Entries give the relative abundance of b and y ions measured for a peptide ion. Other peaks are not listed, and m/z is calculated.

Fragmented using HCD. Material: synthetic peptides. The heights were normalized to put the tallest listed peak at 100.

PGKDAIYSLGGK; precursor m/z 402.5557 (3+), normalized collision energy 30
131.081 <1> "y3^2"
147.113 <17> "y1"
155.081 <3> "b2"
187.624 <2> "y4^2"
199.605 <1> "b4^2"
204.134 <19> "y2"
231.140 <2> "y5^2"
235.124 <4> "b5^2"
261.156 <76> "y3"
283.176 <11> "b3"
291.666 <7> "b6^2"
312.671 <9> "y6^2"
369.213 <1> "y7^2"
373.198 <2> "b7^2"
374.240 <43> "y4"
398.203 <10> "b4"
416.714 <2> "b8^2"
461.272 <100> "y5"
469.241 <27> "b5"
526.293 <1> "y10^2"
554.803 <6> "y11^2"
582.325 <19> "b6"
624.335 <81> "y6"
737.419 <2> "y7"
745.388 <2> "b7"
808.456 <2> "y8"
832.420 <3> "b8"
923.483 <4> "y9"

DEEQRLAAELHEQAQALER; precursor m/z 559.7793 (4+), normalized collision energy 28
175.119 <4> "y1"
209.126 <1> "y3^2"
244.645 <1> "y4^2"
245.077 <23> "b2"
304.162 <6> "y2"
308.674 <1> "y5^2"
329.643 <8> "b5^2"
374.119 <2> "b3"
386.185 <2> "b6^2"
417.246 <12> "y3"
421.704 <4> "b7^2"
441.893 <1> "y11^3"
457.222 <1> "b8^2"
488.283 <28> "y4"
517.246 <1> "b13^3"
540.925 <1> "b14^3"
541.273 <11> "y9^2"
578.980 <8> "y15^3"
597.815 <14> "y10^2"
616.341 <12> "y5"
621.666 <29> "y16^3"
646.815 <1> "b11^2"
658.279 <9> "b5"
662.336 <7> "y11^2"
664.680 <100> "y17^3"
687.378 <7> "y6"
697.855 <30> "y12^2"
707.694 <8> "y18^3"
733.373 <16> "y13^2"
771.363 <4> "b6"
775.366 <8> "b13^2"
789.915 <3> "y14^2"
810.884 <10> "b14^2"
815.437 <7> "y7"
842.400 <2> "b7"
874.914 <4> "b15^2"
910.432 <2> "b16^2"
913.437 <1> "b8"
944.480 <9> "y8"
1081.538 <2> "y9"
1155.564 <1> "b10"

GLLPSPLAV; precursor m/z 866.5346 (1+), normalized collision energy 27
171.113 <1> "b2"
189.123 <1> "y2"
284.197 <5> "b3"
302.207 <1> "y3"
381.250 <4> "b4"
399.260 <51> "y4"
468.282 <4> "b5"
486.292 <3> "y5"
565.334 <10> "b6"
583.345 <100> "y6"
678.419 <11> "b7"
696.429 <13> "y7"
749.456 <16> "b8"
809.513 <1> "y8"

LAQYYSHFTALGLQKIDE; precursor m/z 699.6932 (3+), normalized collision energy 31
148.060 <28> "y1"
185.128 <96> "b2"
263.087 <40> "y2"
313.187 <57> "b3"
373.208 <4> "y6^2"
376.171 <6> "y3"
432.206 <3> "b7^2"
458.261 <7> "y8^2"
476.250 <10> "b4"
504.266 <71> "y4"
505.740 <5> "b8^2"
556.264 <9> "b9^2"
591.783 <5> "b10^2"
632.325 <57> "y5"
639.314 <5> "b5"
676.835 <2> "b12^2"
686.367 <10> "y12^2"
726.346 <2> "b6"
729.883 <12> "y13^2"
745.409 <17> "y6"
802.430 <100> "y7"
811.415 <20> "y14^2"
861.454 <5> "b15^2"
863.405 <9> "b7"
892.946 <28> "y15^2"
915.515 <28> "y8"
917.996 <2> "b16^2"
956.976 <12> "y16^2"
986.552 <19> "y9"
992.494 <26> "y17^2"
1010.473 <9> "b8"
1087.599 <21> "y10"
1111.521 <15> "b9"
1182.558 <33> "b10"
1234.668 <14> "y11"
1295.642 <5> "b11"
1352.663 <13> "b12"
1371.727 <4> "y12"
1458.759 <4> "y13"
1465.747 <3> "b13"

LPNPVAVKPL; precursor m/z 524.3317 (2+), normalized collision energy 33
132.102 <6> "y1"
211.144 <17> "b2"
229.155 <100> "y2"
325.187 <17> "b3"
357.250 <23> "y3"
362.242 <27> "y7^2"
419.263 <5> "y8^2"
422.240 <2> "b4"
456.318 <7> "y4"
458.784 <5> "b9^2"
467.790 <23> "y9^2"
521.308 <6> "b5"
527.355 <17> "y5"
592.345 <12> "b6"
626.424 <6> "y6"
691.414 <11> "b7"
723.476 <55> "y7"
819.509 <7> "b8"
837.519 <12> "y8"
934.572 <4> "y9"

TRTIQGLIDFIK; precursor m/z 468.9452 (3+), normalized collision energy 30
147.113 <27> "y1"
260.197 <31> "y2"
300.677 <4> "b5^2"
318.192 <5> "y5^2"
329.188 <14> "b6^2"
359.204 <25> "b3"
407.265 <30> "y3"
472.288 <54> "b4"
522.292 <65> "y4"
600.346 <19> "b5"
635.376 <83> "y5"
657.368 <100> "b6"
748.460 <12> "y6"
770.452 <27> "b7"
805.482 <42> "y7"

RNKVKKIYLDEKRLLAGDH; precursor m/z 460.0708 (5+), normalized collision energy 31
156.077 <100> "y1"
249.661 <3> "b4^2"
271.104 <2> "y2"
271.151 <1> "b2"
303.847 <1> "y8^3"
313.708 <2> "b5^2"
328.125 <5> "y3"
344.222 <1> "b8^3"
346.861 <15> "y9^3"
377.756 <4> "b6^2"
381.917 <4> "b9^3"
385.204 <2> "y10^3"
391.219 <3> "y7^2"
399.162 <9> "y4"
399.246 <8> "b3"
420.259 <2> "b10^3"
434.298 <6> "b7^2"
455.267 <7> "y8^2"
498.315 <4> "b4"
512.246 <2> "y5"
514.947 <2> "y13^3"
515.830 <8> "b8^2"
519.788 <7> "y9^2"
572.372 <3> "b9^2"
577.302 <19> "y10^2"
600.344 <3> "y15^3"
625.330 <4> "y6"
626.410 <3> "b5"
629.885 <14> "b10^2"
633.844 <5> "y11^2"
715.375 <4> "y12^2"
771.917 <2> "y13^2"

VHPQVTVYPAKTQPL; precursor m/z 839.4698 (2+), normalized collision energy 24
229.155 <41> "y2"
237.135 <70> "b2"
561.314 <6> "b5"
721.406 <100> "y13^2"
725.396 <42> "b13^2"
754.446 <14> "y7"
761.430 <7> "b7"
917.509 <20> "y8"
924.494 <27> "b8"
1117.625 <15> "y10"
1441.805 <87> "y13"
1449.785 <13> "b13"

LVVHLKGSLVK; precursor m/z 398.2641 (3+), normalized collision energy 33
147.113 <51> "y1"
213.160 <18> "b2"
246.181 <17> "y2"
312.228 <1> "b3"
316.211 <1> "y6^2"
359.265 <3> "y3"
372.753 <2> "y7^2"
417.763 <3> "b8^2"
441.282 <100> "y8^2"
446.297 <3> "y4"
449.287 <10> "b4"
490.816 <42> "y9^2"
503.319 <22> "y5"
540.350 <20> "y10^2"
562.371 <1> "b5"
631.414 <30> "y6"
744.498 <36> "y7"
834.520 <8> "b8"
881.557 <11> "y8"
980.625 <1> "y9"

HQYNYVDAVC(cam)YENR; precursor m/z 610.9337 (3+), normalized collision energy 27
175.119 <30> "y1"
266.125 <2> "b2"
289.162 <11> "y2"
353.651 <7> "b5^2"
371.153 <21> "y5^2"
403.185 <17> "b6^2"
418.204 <13> "y3"
420.687 <5> "y6^2"
429.188 <4> "b3"
460.698 <13> "b7^2"
496.217 <6> "b8^2"
543.231 <31> "b4"
581.268 <41> "y4"
706.294 <61> "b5"
707.298 <25> "b11^2"
741.298 <100> "y5"
805.363 <14> "b6"
840.367 <21> "y6"
911.404 <8> "y7"
920.390 <28> "b7"
991.427 <41> "b8"
1026.431 <37> "y8"
1090.495 <11> "b9"
1125.499 <2> "y9"